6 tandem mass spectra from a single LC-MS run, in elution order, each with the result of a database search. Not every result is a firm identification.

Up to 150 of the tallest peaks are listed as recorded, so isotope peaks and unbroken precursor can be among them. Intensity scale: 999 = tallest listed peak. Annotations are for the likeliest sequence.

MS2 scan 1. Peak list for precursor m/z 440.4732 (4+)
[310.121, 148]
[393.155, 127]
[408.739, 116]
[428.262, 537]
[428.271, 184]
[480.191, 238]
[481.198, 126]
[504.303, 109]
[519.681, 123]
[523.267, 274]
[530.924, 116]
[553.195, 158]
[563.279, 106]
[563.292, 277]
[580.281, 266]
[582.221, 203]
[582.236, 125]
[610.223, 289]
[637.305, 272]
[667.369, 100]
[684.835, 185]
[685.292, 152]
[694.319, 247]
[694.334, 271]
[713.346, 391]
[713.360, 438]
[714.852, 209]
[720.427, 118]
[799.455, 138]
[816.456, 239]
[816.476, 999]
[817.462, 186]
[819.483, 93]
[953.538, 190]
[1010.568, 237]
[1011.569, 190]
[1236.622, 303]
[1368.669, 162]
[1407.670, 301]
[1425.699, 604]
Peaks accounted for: [(428.26, "y4"), (816.48, "y7 +PYK"), (408.74, "y7++"), (953.54, "y8 +H"), (1010.57, "y9 +G"), (563.29, "y10++ +N(+0.98)"), (1368.67, "y12 +DQ"), (684.84, "y12++"), (1425.70, "y13 +G"), (713.35, "y13++"), (799.46, "y7-NH3"), (1236.62, "y11-NH3"), (1407.67, "y13-H2O"), (1011.57, "y9 isotope")]
Proposed sequence: IGYGDQN(+0.98)GHPYKPVGR (confidence 0.85)
Molecular formula: C78H115N23O24; Monoisotopic mass: 1757.8485 Da

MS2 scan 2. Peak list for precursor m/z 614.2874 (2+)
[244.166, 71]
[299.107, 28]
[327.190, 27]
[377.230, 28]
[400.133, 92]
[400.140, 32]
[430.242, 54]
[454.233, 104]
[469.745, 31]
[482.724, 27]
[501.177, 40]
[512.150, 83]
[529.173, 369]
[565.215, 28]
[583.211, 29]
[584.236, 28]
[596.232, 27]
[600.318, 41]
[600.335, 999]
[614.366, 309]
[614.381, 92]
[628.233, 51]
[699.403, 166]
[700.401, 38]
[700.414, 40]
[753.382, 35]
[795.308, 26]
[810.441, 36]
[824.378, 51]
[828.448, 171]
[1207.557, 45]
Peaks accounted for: [(600.34, "y5"), (699.40, "y6 +V"), (828.45, "y7 +E"), (400.13, "b4"), (529.17, "b5 +E"), (628.23, "b6 +V"), (810.44, "y7-H2O"), (512.15, "b5-NH3"), (501.18, "a5"), (454.23, "internal EVPQ"), (700.40, "y6 isotope")]
Proposed sequence: C(+57.02)AGQ(-17.03)EVPQEVK (confidence 0.40)

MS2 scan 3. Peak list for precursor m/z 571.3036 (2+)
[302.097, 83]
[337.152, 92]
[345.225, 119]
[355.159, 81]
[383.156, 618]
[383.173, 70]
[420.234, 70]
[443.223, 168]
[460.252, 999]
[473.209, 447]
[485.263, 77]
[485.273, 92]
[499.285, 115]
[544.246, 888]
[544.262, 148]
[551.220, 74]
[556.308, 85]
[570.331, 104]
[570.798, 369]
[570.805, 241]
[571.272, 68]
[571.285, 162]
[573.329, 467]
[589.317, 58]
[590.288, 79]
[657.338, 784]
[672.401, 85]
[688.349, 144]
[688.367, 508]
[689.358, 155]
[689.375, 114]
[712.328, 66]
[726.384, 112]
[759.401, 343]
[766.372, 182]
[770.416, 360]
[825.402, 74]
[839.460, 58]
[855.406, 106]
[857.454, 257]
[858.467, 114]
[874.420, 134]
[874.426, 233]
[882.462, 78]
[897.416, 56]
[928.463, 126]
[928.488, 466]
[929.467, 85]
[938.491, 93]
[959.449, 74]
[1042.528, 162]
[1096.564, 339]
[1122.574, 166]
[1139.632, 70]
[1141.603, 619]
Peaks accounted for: [(473.21, "y5"), (544.25, "y6 +A"), (657.34, "y7 +L"), (770.42, "y8 +L"), (857.45, "y9 +S"), (928.49, "y10 +A"), (1042.53, "y11 +N"), (485.27, "b5"), (355.16, "b4-NH3"), (1141.60, "parent")]
Proposed sequence: VNASLLAGSN(-17.03)GR (confidence 0.70)

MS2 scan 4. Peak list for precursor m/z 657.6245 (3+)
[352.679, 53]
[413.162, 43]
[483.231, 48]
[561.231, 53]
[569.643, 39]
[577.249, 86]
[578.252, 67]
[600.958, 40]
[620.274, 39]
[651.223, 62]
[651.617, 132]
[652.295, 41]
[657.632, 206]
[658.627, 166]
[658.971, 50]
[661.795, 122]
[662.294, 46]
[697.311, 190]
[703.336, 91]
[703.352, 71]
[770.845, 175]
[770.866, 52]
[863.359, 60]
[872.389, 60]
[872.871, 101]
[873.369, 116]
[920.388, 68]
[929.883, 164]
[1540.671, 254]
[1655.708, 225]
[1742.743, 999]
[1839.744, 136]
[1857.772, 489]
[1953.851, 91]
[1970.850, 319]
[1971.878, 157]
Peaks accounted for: [(703.35, "y6"), (483.23, "y8++ +FN(+0.98)"), (661.80, "y11++ +DQN"), (697.31, "y12++ +A"), (1540.67, "y13 +F"), (770.85, "y13++"), (1655.71, "y14 +D"), (1742.74, "y15 +S"), (1857.77, "y16 +D"), (863.36, "y15-NH3++"), (1839.74, "y16-H2O"), (920.39, "y16-H2O++"), (651.62, "parent-H2O+++"), (1970.85, "parent"), (662.29, "y11++ isotope")]
Proposed sequence: LDSDFADQNFN(+0.98)GNRDNK (confidence 0.90)
Molecular formula: C81H119N25O33; Monoisotopic mass: 1969.8402 Da

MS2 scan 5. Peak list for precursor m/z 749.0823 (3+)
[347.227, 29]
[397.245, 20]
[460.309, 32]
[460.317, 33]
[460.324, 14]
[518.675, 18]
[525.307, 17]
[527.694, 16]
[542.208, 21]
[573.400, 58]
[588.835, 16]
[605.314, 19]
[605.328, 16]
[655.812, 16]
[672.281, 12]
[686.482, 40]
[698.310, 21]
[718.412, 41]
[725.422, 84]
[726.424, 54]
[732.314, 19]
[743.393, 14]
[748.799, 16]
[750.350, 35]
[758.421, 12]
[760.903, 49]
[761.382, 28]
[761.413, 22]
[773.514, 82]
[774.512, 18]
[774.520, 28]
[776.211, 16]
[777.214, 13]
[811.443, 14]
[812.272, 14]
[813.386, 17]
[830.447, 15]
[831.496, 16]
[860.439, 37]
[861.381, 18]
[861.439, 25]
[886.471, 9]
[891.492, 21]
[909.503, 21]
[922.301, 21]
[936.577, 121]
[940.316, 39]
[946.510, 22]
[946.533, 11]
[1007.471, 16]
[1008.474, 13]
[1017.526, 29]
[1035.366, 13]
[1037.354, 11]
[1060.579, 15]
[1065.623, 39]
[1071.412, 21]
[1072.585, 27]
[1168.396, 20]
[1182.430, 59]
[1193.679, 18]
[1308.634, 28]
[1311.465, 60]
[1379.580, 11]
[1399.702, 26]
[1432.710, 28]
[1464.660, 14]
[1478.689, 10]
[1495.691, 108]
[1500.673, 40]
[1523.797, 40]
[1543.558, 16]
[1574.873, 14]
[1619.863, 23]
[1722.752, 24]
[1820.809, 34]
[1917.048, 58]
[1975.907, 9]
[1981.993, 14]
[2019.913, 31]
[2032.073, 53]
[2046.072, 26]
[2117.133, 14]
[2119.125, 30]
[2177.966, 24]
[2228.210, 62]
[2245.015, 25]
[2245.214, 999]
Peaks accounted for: [(605.33, "y5"), (718.41, "y6 +I"), (831.50, "y7 +I"), (946.51, "y8 +D"), (1060.58, "y9 +N"), (760.90, "y13++"), (1619.86, "y14 +V"), (1917.05, "y17 +PVT"), (2046.07, "y18 +E"), (2117.13, "y19 +A"), (525.31, "b5"), (725.42, "b7 +TV"), (909.50, "b9 +PS"), (1072.59, "b10 +Y"), (891.49, "b9-H2O"), (743.39, "parent-NH3+++"), (2245.21, "parent"), (726.42, "b7 isotope")]
Proposed sequence: KAEPVTVPSYINDIIK(+57.02)DASK (confidence 0.30)

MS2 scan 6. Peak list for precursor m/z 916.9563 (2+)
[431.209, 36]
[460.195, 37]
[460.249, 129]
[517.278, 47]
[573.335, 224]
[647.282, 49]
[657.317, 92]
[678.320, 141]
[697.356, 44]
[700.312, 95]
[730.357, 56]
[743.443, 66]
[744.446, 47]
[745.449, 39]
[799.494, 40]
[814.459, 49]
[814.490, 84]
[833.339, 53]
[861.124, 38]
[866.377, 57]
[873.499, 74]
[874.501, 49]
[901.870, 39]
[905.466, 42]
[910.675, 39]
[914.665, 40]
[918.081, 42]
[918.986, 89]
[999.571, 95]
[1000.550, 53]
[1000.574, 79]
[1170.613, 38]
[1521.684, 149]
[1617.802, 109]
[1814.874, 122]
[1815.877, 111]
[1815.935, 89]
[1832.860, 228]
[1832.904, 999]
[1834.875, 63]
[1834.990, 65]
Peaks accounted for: [(460.25, "y4"), (573.34, "y5 +I"), (743.44, "y7 +GI"), (814.49, "y8 +A"), (1000.55, "y9 +W"), (1617.80, "y15"), (647.28, "b6"), (833.34, "b8 +AD"), (700.31, "b7-H2O"), (1832.90, "parent"), (744.45, "y7 isotope"), (745.45, "y7 2nd isotope")]
Proposed sequence: SQGWSTADWAGIIGDIR (confidence 0.90)
Molecular formula: C81H121N23O26; Monoisotopic mass: 1831.8853 Da; Source protein: Capsid and scaffold protein (A0A6M4B771)

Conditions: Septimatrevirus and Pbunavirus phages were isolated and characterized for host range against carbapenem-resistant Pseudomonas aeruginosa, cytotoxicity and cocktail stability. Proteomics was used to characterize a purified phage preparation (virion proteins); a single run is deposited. Proteolysis: trypsin. Mass spectrometer used: timsTOF HT.